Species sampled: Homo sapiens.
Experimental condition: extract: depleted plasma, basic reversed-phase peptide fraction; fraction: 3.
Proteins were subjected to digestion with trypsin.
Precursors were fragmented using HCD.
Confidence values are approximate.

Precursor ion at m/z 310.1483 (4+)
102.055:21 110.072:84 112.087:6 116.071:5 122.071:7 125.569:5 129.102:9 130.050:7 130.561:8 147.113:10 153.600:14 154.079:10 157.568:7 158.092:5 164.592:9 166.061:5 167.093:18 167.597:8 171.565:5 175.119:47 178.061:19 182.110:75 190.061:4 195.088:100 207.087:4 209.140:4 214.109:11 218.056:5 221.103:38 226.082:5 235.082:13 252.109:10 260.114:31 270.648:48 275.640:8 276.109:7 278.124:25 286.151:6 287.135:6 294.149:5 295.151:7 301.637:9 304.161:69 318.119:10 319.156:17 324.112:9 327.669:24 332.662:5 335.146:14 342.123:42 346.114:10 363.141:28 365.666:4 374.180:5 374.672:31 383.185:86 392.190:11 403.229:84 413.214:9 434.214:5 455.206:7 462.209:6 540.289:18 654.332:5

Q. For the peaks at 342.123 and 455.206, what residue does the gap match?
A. The interval measures 113.083 and matches leucine or isoleucine (L/I), residue mass 113.084.

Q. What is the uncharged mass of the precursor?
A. Applying (m/z − 1.00728) × 4 yields 1236.564 Da.

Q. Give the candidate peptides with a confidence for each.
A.
#1 GHM(+15.99)LENHVER [secure]

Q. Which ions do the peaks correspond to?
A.
102.055 → immonium E
110.072 → immonium H
112.087 → immonium R-NH3
158.092 → y(1)-NH3
167.093 → a(2)
171.565 → b(3)^2+
175.119 → y(1)
195.088 → b(2)
252.109 → int NH
270.648 → y(4)^2+
278.124 → b(3)-CH4SO
286.151 → y(2)-H2O
287.135 → y(2)-NH3
294.149 → prec-CH4SO^4+
304.161 → y(2)
319.156 → y(5)-NH3^2+
324.112 → b(3)-H2O
327.669 → y(5)^2+
342.123 → b(3)
383.185 → y(6)-H2O^2+
392.190 → y(6)^2+
403.229 → y(3)
455.206 → b(4)
540.289 → y(4)
654.332 → y(5)

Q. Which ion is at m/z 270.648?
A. That's y(4)^2+ at m/z 270.648, in other words the last 4 residues (HVER), charge 2+.

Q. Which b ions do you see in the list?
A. b2, b3 and b4.

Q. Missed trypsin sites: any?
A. No, none.

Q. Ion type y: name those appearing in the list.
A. y1, y2, y3, y4, y5 and y6.